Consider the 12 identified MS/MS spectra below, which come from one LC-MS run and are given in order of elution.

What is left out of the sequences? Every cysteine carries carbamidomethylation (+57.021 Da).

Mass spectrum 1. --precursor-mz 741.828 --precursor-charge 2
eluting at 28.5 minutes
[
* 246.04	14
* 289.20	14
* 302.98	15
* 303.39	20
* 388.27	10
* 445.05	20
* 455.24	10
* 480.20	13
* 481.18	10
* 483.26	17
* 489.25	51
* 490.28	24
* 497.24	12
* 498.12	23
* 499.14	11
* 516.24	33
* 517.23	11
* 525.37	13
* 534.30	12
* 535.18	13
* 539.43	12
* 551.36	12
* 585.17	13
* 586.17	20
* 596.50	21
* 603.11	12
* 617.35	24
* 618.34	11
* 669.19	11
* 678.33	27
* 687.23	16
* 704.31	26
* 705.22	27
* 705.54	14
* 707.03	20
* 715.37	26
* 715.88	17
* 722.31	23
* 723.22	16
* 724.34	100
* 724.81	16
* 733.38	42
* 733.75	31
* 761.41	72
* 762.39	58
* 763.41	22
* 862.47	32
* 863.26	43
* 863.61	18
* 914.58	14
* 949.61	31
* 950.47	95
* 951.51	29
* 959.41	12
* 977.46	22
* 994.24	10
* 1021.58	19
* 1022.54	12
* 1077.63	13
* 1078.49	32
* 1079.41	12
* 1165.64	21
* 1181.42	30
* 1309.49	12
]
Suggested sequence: SGSSSGASTGSQWGAR
Est. probability: 99%
Close rivals: none
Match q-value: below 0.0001
Protein's organism: Prymnesium parvum
Order not fixed by the main ion series: S1-S5, G6-A7, G10-S11, W13-G14, A15-R16
Peak assignments: 761.41 (y7), 489.25 (y4), 516.24 (b7-18), 862.47 (y8), 949.61 (y9), 733.75 (precursor-17^2), 704.31 (y6 or b9-18), 617.35 (y5), 722.31 (b9), 977.46 (b12-17), 246.04 (y2), 1077.63 (y11), 534.30 (b7), 539.43 (y11^2), 517.23 (b7-18 isotope), 618.34 (y5 isotope), 388.27 (b5-18)

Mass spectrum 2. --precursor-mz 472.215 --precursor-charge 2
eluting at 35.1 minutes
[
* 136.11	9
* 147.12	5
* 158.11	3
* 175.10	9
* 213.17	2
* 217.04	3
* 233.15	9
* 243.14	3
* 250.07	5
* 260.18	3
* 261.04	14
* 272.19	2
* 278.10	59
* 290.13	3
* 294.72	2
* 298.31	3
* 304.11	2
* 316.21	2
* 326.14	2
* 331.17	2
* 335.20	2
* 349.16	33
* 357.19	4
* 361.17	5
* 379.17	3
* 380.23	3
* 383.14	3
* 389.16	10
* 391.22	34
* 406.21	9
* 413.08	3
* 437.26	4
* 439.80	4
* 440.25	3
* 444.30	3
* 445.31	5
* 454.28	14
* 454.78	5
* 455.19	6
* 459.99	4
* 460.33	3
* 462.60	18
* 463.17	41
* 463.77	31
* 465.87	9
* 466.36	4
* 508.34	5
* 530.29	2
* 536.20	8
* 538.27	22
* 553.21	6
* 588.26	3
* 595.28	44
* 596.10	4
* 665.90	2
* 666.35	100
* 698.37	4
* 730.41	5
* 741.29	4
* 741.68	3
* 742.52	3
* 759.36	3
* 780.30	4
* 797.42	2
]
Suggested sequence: YNAGFTDR
Est. probability: 99%
Close rivals: none
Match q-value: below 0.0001
Protein's organism: Prymnesium parvum
Order not fixed by the main ion series: none
Peak assignments: 666.35 (y6), 278.10 (b2), 595.28 (y5), 463.17 (precursor-18^2), 391.22 (y3), 349.16 (b3), 538.27 (y4), 261.04 (b2-17), 389.16 (b4-17), 406.21 (b4), 175.10 (y1), 536.20 (b5-17), 553.21 (b5), 250.07 (a2), 780.30 (y7), 741.29 (a7), 596.10 (y5 isotope), 290.13 (y2), 158.11 (y1-17), 260.18 (b2-18), 331.17 (b3-18), 272.19 (y2-18)

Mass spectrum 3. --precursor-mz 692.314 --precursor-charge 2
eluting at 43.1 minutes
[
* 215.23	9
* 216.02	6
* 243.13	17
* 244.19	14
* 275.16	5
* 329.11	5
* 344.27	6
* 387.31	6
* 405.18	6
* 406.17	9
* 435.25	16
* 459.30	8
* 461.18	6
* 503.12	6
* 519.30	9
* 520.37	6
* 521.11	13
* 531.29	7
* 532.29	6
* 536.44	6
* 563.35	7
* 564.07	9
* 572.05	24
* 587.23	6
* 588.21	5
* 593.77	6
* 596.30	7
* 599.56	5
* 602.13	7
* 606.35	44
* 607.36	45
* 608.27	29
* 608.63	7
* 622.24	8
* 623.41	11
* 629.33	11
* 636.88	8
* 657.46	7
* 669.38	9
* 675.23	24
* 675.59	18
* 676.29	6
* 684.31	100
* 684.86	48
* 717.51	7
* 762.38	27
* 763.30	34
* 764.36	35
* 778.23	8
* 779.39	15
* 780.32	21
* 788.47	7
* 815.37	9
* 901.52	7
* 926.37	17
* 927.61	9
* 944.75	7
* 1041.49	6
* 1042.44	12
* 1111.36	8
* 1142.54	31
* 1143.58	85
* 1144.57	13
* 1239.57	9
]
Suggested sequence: LETDYGVSDEQK
Est. probability: 90%
Close rivals: none
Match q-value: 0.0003
Protein's organism: Prymnesium parvum
Order not fixed by the main ion series: L1-E2, G6-V7, D9-E10, Q11-K12
Peak assignments: 606.35 (y5), 762.38 (y7), 243.13 (b2), 521.11 (y9^2), 215.23 (a2), 519.30 (y4), 778.23 (b7), 622.24 (b5), 459.30 (b4), 344.27 (b3), 387.31 (y3-17), 275.16 (y2)

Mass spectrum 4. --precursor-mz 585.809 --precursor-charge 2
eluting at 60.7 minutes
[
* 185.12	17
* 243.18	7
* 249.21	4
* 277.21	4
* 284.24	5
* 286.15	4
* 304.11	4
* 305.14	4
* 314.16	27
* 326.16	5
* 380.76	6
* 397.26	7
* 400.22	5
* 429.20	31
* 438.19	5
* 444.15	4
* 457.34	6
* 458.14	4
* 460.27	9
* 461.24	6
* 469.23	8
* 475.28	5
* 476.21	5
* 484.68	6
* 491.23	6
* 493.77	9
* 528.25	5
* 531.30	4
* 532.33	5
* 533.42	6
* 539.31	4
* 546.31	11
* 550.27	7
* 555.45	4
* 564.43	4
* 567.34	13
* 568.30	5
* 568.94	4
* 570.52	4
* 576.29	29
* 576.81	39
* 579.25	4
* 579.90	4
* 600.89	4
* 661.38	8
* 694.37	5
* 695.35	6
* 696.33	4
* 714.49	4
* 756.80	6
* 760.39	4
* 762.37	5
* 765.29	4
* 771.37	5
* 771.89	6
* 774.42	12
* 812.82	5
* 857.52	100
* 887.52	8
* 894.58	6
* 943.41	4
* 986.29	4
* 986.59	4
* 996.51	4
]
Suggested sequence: LAEPPINMTGK
Est. probability: 95%
Close rivals: none
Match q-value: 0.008
Protein's organism: Prymnesium parvum
Order not fixed by the main ion series: L1-A2, P5-I6, N7-K11
Peak assignments: 857.52 (y8), 576.81 (precursor-18^2), 429.20 (y8^2), 314.16 (b3), 185.12 (b2), 493.77 (y9^2), 550.27 (y5), 532.33 (y5-18), 760.39 (y7), 986.59 (y9), 286.15 (a3)

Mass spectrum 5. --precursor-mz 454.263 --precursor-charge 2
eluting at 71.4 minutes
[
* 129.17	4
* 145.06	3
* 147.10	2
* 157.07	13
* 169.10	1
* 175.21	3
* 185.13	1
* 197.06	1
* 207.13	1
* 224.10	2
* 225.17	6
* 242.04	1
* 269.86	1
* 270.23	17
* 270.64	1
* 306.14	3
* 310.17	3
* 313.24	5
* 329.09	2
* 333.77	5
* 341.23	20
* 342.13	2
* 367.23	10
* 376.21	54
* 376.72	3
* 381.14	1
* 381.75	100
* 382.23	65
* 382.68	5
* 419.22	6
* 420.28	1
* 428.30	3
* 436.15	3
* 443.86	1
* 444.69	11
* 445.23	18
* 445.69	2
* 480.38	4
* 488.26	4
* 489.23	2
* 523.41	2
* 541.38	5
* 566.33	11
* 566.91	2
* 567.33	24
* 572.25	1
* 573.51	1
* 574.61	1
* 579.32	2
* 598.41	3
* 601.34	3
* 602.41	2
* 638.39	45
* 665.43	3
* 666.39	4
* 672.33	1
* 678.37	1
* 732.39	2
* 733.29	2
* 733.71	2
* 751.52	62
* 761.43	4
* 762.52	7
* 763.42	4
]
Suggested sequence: GVLASLGYK
Est. probability: 99%
Close rivals: none
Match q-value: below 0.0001
Protein's organism: Prymnesium parvum
Order not fixed by the main ion series: G1-V2
Peak assignments: 751.52 (y7), 376.21 (y7^2), 638.39 (y6), 567.33 (y5), 341.23 (b4), 445.23 (precursor-18^2), 270.23 (b3), 157.07 (b2), 367.23 (y3), 313.24 (a4), 541.38 (b6), 480.38 (y4), 761.43 (b8), 428.30 (b5), 310.17 (y2), 598.41 (b7), 147.10 (y1)

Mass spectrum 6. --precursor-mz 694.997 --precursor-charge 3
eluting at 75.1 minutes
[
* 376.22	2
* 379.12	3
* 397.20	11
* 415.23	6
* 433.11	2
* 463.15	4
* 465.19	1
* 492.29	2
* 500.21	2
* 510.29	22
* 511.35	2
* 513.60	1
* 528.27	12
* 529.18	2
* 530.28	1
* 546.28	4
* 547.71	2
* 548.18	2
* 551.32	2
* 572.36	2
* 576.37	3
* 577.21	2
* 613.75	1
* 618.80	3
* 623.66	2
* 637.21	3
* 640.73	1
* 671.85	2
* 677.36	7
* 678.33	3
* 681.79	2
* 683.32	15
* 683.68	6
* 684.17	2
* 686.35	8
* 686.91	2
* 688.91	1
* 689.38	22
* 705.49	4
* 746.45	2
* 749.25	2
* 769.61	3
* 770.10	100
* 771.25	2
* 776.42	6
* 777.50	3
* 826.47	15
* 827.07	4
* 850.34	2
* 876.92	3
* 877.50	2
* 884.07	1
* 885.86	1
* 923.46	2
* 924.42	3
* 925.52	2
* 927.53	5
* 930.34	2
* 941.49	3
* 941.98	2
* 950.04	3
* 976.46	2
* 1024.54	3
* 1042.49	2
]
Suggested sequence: QGDTSGDREITFAEISAASK
Est. probability: 90%
Close rivals: none
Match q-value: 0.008
Protein's organism: Prymnesium parvum
Order not fixed by the main ion series: Q1-G6, D7-I10, I15-S16, A17-K20
Peak assignments: 689.38 (precursor-18^3), 528.27 (b6-18), 776.42 (y8), 705.49 (y7), 546.28 (b6), 576.37 (y6), 769.61 (y14^2), 1024.54 (y10), 777.50 (y8 isotope), 923.46 (y9), 376.22 (y4), 529.18 (b6-18 isotope)

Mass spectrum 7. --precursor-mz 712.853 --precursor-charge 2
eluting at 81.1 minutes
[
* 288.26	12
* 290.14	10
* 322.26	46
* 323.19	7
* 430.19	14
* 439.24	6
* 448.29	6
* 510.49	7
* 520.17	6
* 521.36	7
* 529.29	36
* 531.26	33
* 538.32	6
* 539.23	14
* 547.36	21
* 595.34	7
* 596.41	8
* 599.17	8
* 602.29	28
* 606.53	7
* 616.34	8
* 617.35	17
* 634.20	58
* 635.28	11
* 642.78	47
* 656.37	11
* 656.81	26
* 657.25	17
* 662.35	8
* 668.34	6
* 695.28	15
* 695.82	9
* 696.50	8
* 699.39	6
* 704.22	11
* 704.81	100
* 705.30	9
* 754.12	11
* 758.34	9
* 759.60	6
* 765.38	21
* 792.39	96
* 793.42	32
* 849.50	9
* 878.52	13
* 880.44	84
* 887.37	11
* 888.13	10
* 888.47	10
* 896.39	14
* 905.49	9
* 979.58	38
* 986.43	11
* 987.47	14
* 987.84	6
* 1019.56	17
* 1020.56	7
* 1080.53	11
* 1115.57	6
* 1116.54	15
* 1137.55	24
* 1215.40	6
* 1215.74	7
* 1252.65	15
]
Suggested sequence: IPVEVEYGSEFR
Est. probability: 90%
Close rivals: none
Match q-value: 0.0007
Protein's organism: Prymnesium parvum
Order not fixed by the main ion series: P2-V3, V5-E6, G8-E10, F11-R12
Peak assignments: 704.81 (precursor-17^2), 322.26 (y2), 986.43 (y8), 887.37 (y7 or b8), 656.37 (y11^2), 758.34 (y6), 510.49 (a5), 595.34 (y5), 439.24 (b4), 1115.57 (y9)

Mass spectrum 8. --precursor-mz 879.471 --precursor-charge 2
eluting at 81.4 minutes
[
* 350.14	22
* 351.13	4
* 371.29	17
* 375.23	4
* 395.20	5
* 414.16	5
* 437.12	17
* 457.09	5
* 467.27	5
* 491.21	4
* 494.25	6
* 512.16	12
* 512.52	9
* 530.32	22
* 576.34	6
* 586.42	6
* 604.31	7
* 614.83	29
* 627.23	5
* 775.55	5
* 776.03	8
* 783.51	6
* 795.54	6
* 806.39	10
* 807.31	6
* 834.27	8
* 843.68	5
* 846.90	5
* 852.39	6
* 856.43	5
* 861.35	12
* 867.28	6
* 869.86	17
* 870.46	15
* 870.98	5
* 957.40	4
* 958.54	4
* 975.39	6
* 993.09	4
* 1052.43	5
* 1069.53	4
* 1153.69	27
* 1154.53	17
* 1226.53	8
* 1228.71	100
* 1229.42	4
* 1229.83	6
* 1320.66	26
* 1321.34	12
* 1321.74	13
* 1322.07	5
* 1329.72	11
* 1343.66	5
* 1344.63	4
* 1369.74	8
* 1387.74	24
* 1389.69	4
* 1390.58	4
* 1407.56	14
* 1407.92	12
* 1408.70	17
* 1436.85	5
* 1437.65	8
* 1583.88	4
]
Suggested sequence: VESLTPPAYNTTIPVR
Est. probability: 90%
Close rivals: none
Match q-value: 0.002
Protein's organism: Prymnesium parvum
Order not fixed by the main ion series: V1-L4, P7-A8, N10-I13, P14-V15
Peak assignments: 1228.71 (y11), 614.83 (y11^2), 1387.74 (b13), 530.32 (b5), 371.29 (y3), 870.46 (precursor-18^2), 512.16 (b5-18), 1329.72 (y12), 1369.74 (b13-18), 795.54 (b8), 783.51 (y7-17), 467.27 (y4-17), 627.23 (b6), 958.54 (b9), 1583.88 (b15)

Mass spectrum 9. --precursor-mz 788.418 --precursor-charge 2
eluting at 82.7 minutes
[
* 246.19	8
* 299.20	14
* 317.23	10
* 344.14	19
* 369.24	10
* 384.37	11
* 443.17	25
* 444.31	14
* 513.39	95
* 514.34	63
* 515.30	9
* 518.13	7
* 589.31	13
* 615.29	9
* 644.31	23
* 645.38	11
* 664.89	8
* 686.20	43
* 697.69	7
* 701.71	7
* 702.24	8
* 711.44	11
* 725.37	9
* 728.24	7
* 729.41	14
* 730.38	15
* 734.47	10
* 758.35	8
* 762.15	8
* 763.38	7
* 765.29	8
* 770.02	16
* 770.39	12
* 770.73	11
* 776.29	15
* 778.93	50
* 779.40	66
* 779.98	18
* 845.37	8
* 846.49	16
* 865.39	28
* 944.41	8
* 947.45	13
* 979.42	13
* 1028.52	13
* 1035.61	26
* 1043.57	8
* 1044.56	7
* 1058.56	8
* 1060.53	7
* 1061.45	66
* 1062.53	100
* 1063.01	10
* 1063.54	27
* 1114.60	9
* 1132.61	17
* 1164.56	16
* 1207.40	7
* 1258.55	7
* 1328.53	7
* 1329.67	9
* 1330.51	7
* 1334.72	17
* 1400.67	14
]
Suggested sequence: LQGIEGIYIANEQK
Est. probability: 90%
Close rivals: none
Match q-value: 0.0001
Protein's organism: Prymnesium parvum
Order not fixed by the main ion series: L1-Q2, G6-I7, Y8-I9, N11-K14
Peak assignments: 513.39 (a5), 779.40 (precursor-18^2), 865.39 (y7), 1035.61 (y9), 1334.72 (y12), 846.49 (a8), 1164.56 (y10), 299.20 (b3), 589.31 (y5), 384.37 (a4), 711.44 (b7), 1058.56 (b10)

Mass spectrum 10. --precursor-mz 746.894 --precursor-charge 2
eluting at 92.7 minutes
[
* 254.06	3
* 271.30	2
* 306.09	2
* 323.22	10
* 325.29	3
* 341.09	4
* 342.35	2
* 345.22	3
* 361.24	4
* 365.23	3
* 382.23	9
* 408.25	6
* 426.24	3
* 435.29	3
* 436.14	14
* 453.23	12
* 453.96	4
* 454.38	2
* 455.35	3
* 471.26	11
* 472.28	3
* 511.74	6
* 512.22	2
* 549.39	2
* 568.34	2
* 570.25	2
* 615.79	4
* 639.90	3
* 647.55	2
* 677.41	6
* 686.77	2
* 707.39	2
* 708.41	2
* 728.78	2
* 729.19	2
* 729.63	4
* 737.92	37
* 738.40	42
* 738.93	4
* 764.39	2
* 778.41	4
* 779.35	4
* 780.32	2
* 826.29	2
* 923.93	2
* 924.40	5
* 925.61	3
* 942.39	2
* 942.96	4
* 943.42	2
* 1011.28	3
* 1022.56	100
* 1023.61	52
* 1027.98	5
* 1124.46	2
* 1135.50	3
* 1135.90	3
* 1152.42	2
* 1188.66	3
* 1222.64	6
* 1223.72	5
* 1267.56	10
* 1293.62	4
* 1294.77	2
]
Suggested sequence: QAASLPFTQFGAVR
Est. probability: 99%
Close rivals: none
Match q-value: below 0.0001
Protein's organism: Prymnesium parvum
Order not fixed by the main ion series: Q1-A2, S4-L5, F10-G11, A12-R14
Peak assignments: 1022.56 (y9), 1023.61 (y9 isotope), 737.92 (precursor-18^2), 453.23 (b5-18), 471.26 (b5), 1222.64 (y11), 511.74 (y9^2), 677.41 (y6), 1223.72 (y11 isotope), 341.09 (b4-17), 778.41 (y7), 1293.62 (y12), 472.28 (b5 isotope), 254.06 (b3-17), 345.22 (y3), 568.34 (b6), 549.39 (y5), 1294.77 (y12 isotope)

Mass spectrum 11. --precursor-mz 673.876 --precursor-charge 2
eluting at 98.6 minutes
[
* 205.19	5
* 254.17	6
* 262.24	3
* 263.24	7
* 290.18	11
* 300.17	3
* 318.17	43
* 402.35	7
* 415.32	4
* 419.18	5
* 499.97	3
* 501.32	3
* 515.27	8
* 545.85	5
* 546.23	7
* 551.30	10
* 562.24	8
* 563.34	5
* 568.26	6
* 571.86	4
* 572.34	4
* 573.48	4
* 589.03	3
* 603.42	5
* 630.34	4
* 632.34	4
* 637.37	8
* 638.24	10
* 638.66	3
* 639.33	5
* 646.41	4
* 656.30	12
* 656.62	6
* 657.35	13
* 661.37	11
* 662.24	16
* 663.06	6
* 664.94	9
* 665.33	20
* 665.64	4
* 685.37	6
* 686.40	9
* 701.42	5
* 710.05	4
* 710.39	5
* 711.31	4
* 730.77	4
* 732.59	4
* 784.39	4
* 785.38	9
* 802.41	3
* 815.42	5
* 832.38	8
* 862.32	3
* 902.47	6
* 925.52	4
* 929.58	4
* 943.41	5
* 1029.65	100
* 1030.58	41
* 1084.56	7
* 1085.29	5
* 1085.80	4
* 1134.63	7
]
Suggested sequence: M[Oxidation]GLPFVANQLLK
Est. probability: 99%
Close rivals: none
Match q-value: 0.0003
Order not fixed by the main ion series: M1-G2, A7-N8, Q9-K12
Peak assignments: 1029.65 (y9), 318.17 (b3), 1030.58 (y9 isotope), 290.18 (a3), 661.37 (b6), 664.94 (precursor-18^2), 785.38 (y7), 686.40 (y6), 562.24 (b5), 515.27 (y9^2), 205.19 (b2), 415.32 (b4), 571.86 (y10^2), 300.17 (b3-18), 501.32 (y4)

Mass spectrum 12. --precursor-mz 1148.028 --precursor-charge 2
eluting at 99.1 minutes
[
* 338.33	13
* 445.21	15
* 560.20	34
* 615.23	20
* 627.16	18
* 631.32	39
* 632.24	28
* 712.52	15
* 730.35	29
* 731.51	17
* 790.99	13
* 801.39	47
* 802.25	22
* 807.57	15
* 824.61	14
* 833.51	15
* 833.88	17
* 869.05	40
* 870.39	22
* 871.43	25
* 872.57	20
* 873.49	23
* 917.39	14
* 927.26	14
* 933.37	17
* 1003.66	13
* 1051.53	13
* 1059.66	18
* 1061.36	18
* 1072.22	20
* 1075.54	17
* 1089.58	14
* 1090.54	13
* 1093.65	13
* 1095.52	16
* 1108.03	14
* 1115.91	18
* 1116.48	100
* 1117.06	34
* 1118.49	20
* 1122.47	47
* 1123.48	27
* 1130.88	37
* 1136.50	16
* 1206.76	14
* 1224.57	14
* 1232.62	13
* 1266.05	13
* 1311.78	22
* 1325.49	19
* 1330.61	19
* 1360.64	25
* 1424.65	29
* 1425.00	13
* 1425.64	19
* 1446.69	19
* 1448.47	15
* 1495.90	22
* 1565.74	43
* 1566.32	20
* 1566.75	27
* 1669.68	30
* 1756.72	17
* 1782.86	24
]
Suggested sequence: [Gln->pyro-Glu]-QAVYDAVAASTLHDNELGM[Oxidation]YK
Est. probability: 90%
Close rivals: none
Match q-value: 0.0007
Protein's organism: Prymnesium parvum
Order not fixed by the main ion series: Q1-Y4, S10-L12, H13-D14, N15-K21
Peak assignments: 801.39 (b8), 1122.47 (y9), 1565.74 (y14), 631.32 (b6), 560.20 (b5), 730.35 (b7), 1123.48 (y9 isotope), 802.25 (b8 isotope), 870.39 (y7), 731.51 (b7 isotope), 445.21 (b4), 712.52 (y12^2)

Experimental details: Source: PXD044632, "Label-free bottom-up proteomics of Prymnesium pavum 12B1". Derived from Prymnesium parvum. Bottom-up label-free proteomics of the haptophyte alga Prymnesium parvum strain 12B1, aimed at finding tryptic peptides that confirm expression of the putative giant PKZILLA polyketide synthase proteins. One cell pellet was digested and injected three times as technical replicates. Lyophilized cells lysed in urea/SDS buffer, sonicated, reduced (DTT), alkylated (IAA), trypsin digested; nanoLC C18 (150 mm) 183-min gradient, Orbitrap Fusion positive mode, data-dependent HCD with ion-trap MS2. The sample: strain: 12B1; material: lyophilized cell pellet; extract: tryptic peptides (urea/SDS lysate). Proteolysis: trypsin. Instrument: Orbitrap Fusion, CID. Fragment masses are of low resolution, good to about 0.5 m/z.